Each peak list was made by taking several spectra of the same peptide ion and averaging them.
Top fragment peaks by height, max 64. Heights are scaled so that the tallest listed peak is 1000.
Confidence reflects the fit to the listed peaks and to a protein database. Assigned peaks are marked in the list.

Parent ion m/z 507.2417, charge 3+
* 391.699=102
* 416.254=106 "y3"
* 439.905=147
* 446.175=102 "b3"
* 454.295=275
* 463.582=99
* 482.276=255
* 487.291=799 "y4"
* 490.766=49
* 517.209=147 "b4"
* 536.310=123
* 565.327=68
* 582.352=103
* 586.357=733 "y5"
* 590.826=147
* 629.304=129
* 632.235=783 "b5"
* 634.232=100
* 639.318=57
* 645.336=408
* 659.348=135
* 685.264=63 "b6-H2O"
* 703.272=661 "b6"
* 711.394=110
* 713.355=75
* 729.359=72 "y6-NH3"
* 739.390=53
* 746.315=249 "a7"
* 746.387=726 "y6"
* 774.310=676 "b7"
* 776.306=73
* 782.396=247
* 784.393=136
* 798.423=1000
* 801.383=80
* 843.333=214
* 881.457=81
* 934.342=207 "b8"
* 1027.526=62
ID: RC[Carbamidomethyl]EADAAC[Carbamidomethyl]VAQLR - secure
Molecular formula: C59H102N22O21S2 | Monoisotopic mass: 1518.7031 Da | Cleavages seen: 8 of 12 | Order not fixed by the main ion series: R1-E3, Q11-R13

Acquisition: Species sampled: Zea mays. Fragmentation was carried out by CID.